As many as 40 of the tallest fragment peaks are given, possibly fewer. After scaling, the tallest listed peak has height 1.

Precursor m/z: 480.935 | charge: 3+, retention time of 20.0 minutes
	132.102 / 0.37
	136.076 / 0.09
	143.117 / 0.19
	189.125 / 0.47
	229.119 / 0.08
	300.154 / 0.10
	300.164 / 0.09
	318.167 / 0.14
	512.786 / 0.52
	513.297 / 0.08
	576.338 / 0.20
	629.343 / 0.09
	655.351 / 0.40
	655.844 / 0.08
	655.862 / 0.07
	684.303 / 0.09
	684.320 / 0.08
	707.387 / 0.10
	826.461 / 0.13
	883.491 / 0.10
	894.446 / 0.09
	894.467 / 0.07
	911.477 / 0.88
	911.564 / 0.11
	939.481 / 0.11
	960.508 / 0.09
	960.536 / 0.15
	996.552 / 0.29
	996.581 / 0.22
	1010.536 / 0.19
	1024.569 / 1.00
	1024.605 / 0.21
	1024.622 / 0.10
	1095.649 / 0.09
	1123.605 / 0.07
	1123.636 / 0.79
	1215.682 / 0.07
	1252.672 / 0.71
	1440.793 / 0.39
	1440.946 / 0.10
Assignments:
b9: 1024.569
b8: 911.477
b10: 1123.636
b11: 1252.672
b9^2: 512.786
y2: 189.125
b12^2: 655.351
precursor: 1440.793
y1: 132.102
y3: 318.167
y3-18: 300.154
b6: 707.387
b8-17: 894.446
internal VE: 229.119
Top hit: KVIHDNFGIVEGL
Est. probability: 99%
Modified residues: none | Elemental formula: C66H105N17O19 | Bonds covered: 6 of 12 | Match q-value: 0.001 | Protein match: Glyceraldehyde-3-phosphate dehydrogenase (GAPDH, P04406) | Neutral mass: 1439.783 Da | Residues the ladder does not order: K1-N6, F7-G8

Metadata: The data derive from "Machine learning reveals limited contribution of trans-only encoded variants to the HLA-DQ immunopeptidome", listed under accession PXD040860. The biological source of the sample is Homo sapiens. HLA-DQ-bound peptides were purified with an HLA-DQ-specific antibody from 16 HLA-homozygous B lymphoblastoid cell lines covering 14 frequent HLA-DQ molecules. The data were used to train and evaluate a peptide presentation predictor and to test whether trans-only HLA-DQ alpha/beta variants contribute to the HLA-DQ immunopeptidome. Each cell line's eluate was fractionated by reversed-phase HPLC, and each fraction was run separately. Sample conditions: run type: fraction series; strain: IHW09090; material: HLA-homozygous B lymphoblastoid cells; medium: RPMI with 15% fetal bovine serum and sodium pyruvate; extract: HLA-DQ-bound peptides (SPVL3 antibody affinity eluate); fraction: RP-HPLC fraction 22. Measurement was carried out with no protease digestion. Data acquired on TripleTOF 5600.